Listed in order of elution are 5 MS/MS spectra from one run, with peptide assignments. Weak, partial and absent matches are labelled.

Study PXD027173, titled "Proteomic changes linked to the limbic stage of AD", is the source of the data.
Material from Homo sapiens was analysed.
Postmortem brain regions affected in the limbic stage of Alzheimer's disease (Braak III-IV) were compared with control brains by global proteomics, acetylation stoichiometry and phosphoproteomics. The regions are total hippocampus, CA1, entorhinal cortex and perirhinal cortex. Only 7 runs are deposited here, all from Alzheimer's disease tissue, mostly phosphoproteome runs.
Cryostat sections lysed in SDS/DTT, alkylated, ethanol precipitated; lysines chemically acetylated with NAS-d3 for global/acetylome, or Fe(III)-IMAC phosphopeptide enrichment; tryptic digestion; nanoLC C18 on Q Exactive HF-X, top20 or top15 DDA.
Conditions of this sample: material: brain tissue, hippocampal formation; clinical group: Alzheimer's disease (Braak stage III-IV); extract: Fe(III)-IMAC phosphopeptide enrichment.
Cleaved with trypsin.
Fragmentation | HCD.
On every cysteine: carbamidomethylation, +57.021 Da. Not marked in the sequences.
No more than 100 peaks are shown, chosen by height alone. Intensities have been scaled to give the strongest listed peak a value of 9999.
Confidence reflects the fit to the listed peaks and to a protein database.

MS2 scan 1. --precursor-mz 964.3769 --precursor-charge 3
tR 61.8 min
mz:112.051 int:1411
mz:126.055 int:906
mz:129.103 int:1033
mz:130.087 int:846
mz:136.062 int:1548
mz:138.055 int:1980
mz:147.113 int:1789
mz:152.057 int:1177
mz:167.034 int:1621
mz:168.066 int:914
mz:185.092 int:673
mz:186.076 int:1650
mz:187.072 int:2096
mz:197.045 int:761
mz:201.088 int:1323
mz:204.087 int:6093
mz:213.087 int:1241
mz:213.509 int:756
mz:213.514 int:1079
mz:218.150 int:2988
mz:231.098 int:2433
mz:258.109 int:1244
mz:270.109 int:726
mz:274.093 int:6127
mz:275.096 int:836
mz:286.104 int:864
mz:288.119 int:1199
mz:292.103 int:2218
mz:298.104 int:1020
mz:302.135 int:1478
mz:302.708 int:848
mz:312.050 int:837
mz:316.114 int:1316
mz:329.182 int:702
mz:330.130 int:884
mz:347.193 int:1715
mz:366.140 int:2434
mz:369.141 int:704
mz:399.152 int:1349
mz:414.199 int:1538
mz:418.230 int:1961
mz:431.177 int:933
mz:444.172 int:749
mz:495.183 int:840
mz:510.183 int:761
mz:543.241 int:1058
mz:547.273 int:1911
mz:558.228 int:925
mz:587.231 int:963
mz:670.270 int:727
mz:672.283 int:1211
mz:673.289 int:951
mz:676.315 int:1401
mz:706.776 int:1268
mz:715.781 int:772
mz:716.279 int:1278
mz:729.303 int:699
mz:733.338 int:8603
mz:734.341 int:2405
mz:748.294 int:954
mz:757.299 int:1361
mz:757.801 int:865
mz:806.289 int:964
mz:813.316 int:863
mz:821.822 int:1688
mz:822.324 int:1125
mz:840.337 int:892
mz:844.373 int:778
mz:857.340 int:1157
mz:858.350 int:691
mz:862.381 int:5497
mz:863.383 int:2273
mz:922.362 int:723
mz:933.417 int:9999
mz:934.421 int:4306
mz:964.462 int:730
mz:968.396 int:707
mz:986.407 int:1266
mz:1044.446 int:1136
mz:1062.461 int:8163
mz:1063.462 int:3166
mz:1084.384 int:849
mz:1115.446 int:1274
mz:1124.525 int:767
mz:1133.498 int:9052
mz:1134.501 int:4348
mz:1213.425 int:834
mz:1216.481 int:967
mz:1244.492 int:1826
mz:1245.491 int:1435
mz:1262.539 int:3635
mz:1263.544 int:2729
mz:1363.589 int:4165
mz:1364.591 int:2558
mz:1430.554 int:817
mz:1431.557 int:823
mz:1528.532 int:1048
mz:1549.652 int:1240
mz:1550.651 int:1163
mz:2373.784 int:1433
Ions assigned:
  147.113 y1
  218.150 y2
  347.193 y3
  418.230 y4
  547.273 y5
  676.315 y6
  733.338 y7
  862.381 y8
  933.417 y9
  1062.461 y10
  1133.498 y11
  1262.539 y12
  1363.589 y13
  1549.652 y15
  968.396 y18^2
  1084.384 b9
  1213.425 b10
  1528.532 b13
  129.103 y1-H2O
  130.087 y1-NH3
  329.182 y3-H2O
  844.373 y8-H2O
  1044.446 y10-H2O
  286.104 b3-H3PO4
  414.199 b4-H3PO4
  543.241 b5-H3PO4
  672.283 b6-H3PO4
  729.303 b7-H3PO4
  986.407 b9-H3PO4
  1115.446 b10-H3PO4
  558.228 b10-H3PO4^2
  1244.492 b11-H3PO4
  1430.554 b13-H3PO4
  715.781 b13-H3PO4^2
  806.289 b14-H2O^2
  187.072 internal EG
  201.088 internal EA
  213.087 internal ET-H2O
  231.098 internal ET
  258.109 internal EQ
  270.109 internal GET-H2O
  288.119 internal GET
  298.104 internal EEG-H2O
  302.135 internal TEA
  316.114 internal EEG
  330.130 internal EAE
  431.177 internal ETEA
  444.172 internal EGEQ
  673.289 b6-H3PO4 13C
  716.279 b13-H3PO4^2 13C
  734.341 y7 13C
  863.383 y8 13C
  934.421 y9 13C
  1063.462 y10 13C
  1134.501 y11 13C
  1245.491 b11-H3PO4 13C
  1263.544 y12 13C
  1364.591 y13 13C
  1431.557 b13-H3PO4 13C
  1550.651 y15 13C
Call: SS[+79.9663]EKEEGEQEEGETEAEAEGEEAEAK
Confidence: likely
Competing matches: S[+79.9663]SEKEEGEQEEGETEAEAEGEEAEAK - long shot
The doubt is over which residue is modified.

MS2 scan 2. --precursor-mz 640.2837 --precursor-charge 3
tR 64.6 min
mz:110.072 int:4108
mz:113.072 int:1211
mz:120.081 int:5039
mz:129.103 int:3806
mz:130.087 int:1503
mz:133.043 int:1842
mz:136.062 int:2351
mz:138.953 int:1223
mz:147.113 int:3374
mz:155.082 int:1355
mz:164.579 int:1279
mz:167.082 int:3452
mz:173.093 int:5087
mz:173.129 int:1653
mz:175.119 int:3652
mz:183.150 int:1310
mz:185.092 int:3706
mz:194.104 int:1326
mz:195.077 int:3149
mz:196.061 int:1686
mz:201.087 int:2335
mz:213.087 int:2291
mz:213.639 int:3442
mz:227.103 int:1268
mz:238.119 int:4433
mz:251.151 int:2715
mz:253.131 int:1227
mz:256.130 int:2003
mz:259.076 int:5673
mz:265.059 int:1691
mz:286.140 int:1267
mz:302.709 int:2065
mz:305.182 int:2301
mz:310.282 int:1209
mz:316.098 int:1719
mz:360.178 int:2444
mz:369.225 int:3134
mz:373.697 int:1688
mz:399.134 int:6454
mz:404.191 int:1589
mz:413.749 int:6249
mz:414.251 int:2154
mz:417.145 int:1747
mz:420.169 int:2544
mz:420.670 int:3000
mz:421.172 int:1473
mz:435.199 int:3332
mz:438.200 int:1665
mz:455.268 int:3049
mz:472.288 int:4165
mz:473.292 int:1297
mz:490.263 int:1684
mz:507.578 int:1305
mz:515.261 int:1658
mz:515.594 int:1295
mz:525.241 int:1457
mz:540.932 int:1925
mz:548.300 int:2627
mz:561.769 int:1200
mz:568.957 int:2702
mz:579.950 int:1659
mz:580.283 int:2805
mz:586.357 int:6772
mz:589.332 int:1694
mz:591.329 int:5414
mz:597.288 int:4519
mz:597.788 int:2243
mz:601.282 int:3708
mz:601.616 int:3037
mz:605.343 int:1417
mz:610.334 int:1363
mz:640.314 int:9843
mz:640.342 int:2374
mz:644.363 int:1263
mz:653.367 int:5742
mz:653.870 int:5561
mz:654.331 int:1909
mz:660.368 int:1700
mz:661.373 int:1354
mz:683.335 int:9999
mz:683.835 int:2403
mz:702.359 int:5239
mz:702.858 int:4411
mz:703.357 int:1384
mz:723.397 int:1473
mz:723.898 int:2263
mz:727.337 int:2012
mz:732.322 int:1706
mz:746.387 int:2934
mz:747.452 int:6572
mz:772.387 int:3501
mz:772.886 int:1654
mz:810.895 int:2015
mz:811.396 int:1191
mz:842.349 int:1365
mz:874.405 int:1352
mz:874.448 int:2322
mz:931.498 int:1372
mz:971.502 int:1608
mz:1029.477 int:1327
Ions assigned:
  147.113 y1
  305.182 y3
  586.357 y6
  746.387 y7
  373.697 y7^2
  874.448 y9
  971.502 y10
  732.322 y16^2
  201.087 b2
  129.103 y1-H2O
  130.087 y1-NH3
  683.335 y16-H3PO4^2
  810.895 y19-H3PO4^2
  438.200 b5-H2O
  173.093 a2
  133.043 imm. C(cam)
  683.835 y16-H3PO4^2 13C
  811.396 y19-H3PO4^2 13C
Call: AEPSAPGGGGS[+79.9663]PGACPALGTK
Confidence: very likely
Competing matches: none

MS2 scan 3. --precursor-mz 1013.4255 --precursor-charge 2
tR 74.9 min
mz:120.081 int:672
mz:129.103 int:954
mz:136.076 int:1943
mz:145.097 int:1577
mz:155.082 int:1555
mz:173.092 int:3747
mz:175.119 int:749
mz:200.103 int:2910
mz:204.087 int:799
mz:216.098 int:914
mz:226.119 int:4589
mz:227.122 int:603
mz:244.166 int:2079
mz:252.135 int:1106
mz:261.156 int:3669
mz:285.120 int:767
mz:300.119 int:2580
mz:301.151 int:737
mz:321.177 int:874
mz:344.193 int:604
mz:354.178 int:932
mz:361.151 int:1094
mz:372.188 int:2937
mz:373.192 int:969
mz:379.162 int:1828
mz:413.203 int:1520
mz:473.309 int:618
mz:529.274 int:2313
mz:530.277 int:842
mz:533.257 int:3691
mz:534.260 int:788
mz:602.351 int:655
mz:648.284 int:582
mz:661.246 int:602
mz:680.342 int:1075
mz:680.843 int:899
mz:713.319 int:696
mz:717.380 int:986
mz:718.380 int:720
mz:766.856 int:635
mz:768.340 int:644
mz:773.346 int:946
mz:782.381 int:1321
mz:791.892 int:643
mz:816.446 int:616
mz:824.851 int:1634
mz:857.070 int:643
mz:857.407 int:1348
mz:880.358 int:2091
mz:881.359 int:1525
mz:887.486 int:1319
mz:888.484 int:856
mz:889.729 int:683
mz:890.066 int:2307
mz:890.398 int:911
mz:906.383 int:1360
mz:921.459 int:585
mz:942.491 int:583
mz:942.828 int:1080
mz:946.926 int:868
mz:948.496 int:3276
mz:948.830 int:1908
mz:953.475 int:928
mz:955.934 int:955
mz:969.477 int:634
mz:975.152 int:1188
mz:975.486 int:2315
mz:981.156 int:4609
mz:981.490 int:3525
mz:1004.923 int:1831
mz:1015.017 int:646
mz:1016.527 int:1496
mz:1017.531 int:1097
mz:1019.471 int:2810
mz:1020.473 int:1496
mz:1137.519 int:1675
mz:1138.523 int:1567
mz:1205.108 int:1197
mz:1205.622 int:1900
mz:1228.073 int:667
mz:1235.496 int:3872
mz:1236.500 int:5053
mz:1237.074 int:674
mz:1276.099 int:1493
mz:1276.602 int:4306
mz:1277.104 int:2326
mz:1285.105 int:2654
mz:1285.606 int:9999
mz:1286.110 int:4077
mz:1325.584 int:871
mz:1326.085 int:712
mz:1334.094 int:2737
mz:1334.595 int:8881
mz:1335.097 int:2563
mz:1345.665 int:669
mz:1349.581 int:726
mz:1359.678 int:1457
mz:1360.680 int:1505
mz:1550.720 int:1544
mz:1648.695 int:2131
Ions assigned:
  175.119 y1
  529.274 y4
  880.358 y7
  1235.496 y10
  216.098 b2
  379.162 b3
  782.381 y7-H3PO4
  1137.519 y10-H3PO4
  361.151 b3-H2O
  661.246 b6-NH3
  773.346 b7-H2O
  1004.923 precursor-NH3^2
  136.076 imm. Y
  530.277 y4 13C
  881.359 y7 13C
  1138.523 y10-H3PO4 13C
  1236.500 y10 13C
Call: QSYPSDLPEEPSS[+79.9663]PQER
Confidence: likely
Competing matches: QSYPSDLPEEPS[+79.9663]SPQER - long shot
The doubt is over which residue is modified.

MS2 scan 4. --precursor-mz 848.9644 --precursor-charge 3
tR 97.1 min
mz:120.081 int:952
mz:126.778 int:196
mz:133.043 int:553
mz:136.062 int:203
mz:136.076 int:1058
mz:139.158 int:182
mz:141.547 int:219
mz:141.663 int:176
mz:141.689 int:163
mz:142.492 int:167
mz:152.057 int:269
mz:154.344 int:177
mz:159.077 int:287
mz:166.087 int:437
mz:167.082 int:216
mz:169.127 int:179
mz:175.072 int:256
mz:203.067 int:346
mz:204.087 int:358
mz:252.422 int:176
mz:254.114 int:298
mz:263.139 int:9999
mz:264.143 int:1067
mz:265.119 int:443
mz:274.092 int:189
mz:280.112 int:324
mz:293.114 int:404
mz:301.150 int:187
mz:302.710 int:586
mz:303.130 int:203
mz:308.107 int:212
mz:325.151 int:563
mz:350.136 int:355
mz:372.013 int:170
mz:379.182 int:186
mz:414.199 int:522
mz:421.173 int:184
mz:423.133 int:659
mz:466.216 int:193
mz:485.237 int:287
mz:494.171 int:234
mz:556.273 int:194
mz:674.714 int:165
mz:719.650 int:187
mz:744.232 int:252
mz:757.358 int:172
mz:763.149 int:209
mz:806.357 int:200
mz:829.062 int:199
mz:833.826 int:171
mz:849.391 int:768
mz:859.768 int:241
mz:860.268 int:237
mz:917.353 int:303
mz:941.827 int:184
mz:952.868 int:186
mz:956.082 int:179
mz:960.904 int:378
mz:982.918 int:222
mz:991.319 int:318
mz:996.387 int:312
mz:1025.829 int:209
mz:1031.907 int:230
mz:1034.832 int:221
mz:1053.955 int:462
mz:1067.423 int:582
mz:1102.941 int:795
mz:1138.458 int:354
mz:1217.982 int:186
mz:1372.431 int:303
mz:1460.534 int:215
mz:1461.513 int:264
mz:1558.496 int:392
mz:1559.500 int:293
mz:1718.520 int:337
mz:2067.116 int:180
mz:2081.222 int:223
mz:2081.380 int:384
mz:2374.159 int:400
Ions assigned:
  166.087 y1
  263.139 y2
  293.114 b2
  421.173 b3
  1372.431 b12
  744.232 b13^2
  1558.496 b14
  1718.520 b15
  859.768 b15^2
  941.827 b17-H3PO4^2
  265.119 a2
  175.072 internal SS
  203.067 internal DS
  280.112 internal CF-CO
  303.130 internal SSQ
  308.107 internal CF
  350.136 internal FDS
  423.133 internal CFD
  494.171 internal DACF
  120.081 imm. F
  133.043 imm. C(cam)
  136.076 imm. Y
  264.143 y2 13C
  860.268 b15^2 13C
  1559.500 b14 13C
Call: YEQDSGHDS[+79.9663]GSEDACFDSSQPF
Confidence: toss-up
Competing matches: YEQDSGHDSGS[+79.9663]EDACFDSSQPF - long shot; YEQDS[+79.9663]GHDSGSEDACFDSSQPF - long shot
The doubt is over which residue is modified.

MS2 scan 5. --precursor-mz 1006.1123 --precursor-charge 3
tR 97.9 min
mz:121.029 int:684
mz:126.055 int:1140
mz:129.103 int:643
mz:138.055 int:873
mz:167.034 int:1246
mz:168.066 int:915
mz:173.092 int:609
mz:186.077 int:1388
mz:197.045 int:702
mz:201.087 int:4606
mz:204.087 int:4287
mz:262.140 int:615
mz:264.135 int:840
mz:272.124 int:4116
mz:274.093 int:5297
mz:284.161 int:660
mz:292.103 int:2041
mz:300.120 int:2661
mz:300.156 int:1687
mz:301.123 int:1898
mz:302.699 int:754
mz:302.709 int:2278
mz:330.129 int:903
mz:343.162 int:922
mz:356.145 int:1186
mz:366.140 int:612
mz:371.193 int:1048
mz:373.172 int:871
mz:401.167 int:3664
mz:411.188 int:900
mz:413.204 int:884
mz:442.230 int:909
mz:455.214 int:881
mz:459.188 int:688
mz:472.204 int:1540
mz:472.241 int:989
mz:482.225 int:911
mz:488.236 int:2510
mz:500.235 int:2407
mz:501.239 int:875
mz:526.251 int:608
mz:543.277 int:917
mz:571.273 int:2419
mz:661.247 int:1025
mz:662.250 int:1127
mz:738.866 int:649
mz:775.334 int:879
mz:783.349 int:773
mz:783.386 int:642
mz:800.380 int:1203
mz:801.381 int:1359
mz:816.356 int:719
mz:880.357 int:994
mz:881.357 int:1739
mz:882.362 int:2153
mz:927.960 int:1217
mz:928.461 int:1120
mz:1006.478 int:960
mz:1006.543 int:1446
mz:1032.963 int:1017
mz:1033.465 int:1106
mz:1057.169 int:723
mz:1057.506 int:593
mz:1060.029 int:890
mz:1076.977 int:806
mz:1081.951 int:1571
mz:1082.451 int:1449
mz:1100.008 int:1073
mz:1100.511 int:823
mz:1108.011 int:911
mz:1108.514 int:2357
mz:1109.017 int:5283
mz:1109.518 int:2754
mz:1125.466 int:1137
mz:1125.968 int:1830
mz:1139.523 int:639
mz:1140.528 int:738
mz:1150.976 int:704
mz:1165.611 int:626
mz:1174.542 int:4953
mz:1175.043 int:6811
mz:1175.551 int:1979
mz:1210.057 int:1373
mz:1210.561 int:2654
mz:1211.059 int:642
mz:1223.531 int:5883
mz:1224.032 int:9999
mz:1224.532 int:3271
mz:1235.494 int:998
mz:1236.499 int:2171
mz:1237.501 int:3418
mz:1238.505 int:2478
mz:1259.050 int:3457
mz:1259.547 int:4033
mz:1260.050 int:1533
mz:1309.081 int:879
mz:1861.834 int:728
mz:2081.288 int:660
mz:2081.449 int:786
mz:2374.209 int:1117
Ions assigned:
  262.140 y2
  488.236 y4
  1081.951 y18^2
  1125.466 y19^2
  1223.531 y21^2
  1259.050 y22^2
  201.087 b2
  272.124 b3
  401.167 b4
  500.235 b5
  571.273 b6
  129.103 y1-H2O
  373.172 y3-H2O
  1032.963 y18-H3PO4^2
  1174.542 y21-H3PO4^2
  1210.057 y22-H3PO4^2
  482.225 b5-H2O
  173.092 a2
  472.241 a5
  543.277 a6
  284.161 internal PVS
  300.156 internal AEV
  330.129 internal EAE
  371.193 internal AEVA
  413.204 internal VSPE
  501.239 b5 13C
  1033.465 y18-H3PO4^2 13C
  1082.451 y18^2 13C
  1125.968 y19^2 13C
  1175.043 y21-H3PO4^2 13C
  1175.551 y21-H3PO4^2 13C2
  1210.561 y22-H3PO4^2 13C
  1211.059 y22-H3PO4^2 13C2
  1224.032 y21^2 13C
  1224.532 y21^2 13C2
  1259.547 y22^2 13C
  1260.050 y22^2 13C2
Call: AEAEVAPVSPEVTQEVVEEHCAS[+79.9663]PEDK
Confidence: likely
Competing matches: AEAEVAPVSPEVT[+79.9663]QEVVEEHCASPEDK - long shot
The doubt is over which residue is modified.